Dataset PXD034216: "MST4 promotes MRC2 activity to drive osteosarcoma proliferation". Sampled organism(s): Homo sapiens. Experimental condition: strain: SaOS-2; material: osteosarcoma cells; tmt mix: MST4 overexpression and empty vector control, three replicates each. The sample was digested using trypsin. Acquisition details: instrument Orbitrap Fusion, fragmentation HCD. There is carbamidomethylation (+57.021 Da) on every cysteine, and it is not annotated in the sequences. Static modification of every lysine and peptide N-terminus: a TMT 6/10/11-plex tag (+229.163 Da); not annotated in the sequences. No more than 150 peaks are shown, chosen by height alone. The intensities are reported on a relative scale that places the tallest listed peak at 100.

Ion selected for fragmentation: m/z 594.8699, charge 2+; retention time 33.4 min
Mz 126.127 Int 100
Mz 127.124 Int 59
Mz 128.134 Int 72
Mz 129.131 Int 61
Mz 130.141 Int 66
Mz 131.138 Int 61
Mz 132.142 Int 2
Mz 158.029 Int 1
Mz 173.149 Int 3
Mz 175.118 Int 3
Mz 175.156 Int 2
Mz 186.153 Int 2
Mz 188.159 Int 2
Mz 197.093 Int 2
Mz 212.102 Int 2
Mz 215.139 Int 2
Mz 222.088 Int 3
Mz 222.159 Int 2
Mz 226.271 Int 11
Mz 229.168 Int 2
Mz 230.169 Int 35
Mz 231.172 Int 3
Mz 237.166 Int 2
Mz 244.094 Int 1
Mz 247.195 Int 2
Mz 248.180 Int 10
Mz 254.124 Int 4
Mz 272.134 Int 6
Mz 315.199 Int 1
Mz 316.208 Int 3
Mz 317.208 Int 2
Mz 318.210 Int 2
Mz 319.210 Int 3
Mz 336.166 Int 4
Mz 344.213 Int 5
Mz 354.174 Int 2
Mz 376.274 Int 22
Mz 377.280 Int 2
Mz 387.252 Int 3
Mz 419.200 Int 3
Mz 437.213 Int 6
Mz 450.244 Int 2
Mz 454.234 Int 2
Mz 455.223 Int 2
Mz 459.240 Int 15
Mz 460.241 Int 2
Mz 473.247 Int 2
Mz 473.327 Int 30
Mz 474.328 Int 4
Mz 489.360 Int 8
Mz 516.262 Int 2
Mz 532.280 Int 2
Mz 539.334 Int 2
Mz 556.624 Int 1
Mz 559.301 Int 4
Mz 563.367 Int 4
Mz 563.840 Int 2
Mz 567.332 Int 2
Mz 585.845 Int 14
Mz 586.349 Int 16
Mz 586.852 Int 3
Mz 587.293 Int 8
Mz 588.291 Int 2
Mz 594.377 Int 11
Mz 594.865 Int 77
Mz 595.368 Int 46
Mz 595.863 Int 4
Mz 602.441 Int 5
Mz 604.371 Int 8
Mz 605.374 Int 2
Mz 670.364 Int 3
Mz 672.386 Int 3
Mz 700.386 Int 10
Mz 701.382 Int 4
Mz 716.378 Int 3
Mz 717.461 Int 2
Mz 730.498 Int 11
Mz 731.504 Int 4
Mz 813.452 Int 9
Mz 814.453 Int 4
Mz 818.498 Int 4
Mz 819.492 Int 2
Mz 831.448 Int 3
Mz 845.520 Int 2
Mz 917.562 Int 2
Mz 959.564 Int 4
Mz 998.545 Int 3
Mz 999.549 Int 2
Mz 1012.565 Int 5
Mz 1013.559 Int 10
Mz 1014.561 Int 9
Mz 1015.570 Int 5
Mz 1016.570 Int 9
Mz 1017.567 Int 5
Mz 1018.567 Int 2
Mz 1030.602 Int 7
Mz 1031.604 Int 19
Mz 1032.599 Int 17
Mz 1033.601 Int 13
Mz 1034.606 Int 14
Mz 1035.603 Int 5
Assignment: NDGALLK
Confidence in the match: 0.99
Precursor error: -2.3 ppm; Matched intensity: 68%; Bond coverage: 6 of 6; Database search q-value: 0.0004; Species: Homo sapiens; Measured neutral mass: 1187.725 Da; Stretches of unproven order: none
Peak labels:
m/z 376.274: y1
m/z 489.360: y2
m/z 602.441: y3
m/z 730.498: y5
m/z 845.520: y6
m/z 344.213: b1
m/z 459.240: b2
m/z 516.262: b3
m/z 587.293: b4
m/z 700.386: b5
m/z 813.452: b6
m/z 559.301: a4
m/z 672.386: a5
m/z 586.349: precursor-17(2+)
m/z 594.865: precursor(2+)
m/z 244.094: int. DGA
m/z 230.169: tag ion
m/z 126.127: tag reporter
m/z 127.124: tag reporter
m/z 128.134: tag reporter
m/z 129.131: tag reporter
m/z 130.141: tag reporter
m/z 131.138: tag reporter
m/z 132.142: tag reporter M+1
m/z 231.172: tag ion M+1
m/z 377.280: y1 M+1
m/z 460.241: b2 M+1
m/z 586.852: precursor-17(2+) M+1
m/z 595.368: precursor(2+) M+1
m/z 731.504: y5 M+1
m/z 814.453: b6 M+1